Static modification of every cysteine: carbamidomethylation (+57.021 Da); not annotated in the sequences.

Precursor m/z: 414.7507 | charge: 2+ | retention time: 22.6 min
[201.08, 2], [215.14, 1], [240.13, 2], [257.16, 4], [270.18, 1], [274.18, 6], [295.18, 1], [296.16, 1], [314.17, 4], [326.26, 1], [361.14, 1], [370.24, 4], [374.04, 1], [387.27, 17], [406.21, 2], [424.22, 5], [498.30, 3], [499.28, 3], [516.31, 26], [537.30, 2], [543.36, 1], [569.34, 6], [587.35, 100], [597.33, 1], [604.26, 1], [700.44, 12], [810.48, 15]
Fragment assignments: 274.18 y_2 +VR; 387.27 y_3 +I; 516.31 y_4 +E; 587.35 y_5 +A; 700.44 y_6 +I; 257.16 y_2-NH3; 370.24 y_3-NH3; 498.30 y_4-H2O; 499.28 y_4-NH3; 569.34 y_5-H2O; 295.18 b_3-H2O; 296.16 b_3-NH3; 424.22 b_4-H2O; 537.30 b_5-H2O
Candidates, best first:
1. QIAEIVR | fair
2. QLAELVR | speculative
The I/L forms fit the peaks equally well.

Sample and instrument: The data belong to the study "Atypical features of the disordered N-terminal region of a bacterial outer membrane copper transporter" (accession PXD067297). Source species: Caulobacter vibrioides NA1000. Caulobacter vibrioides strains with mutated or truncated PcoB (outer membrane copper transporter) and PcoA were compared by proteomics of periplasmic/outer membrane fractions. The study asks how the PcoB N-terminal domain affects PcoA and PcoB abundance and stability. Proteolytic enzyme: trypsin. These spectra were measured on timsTOF Pro.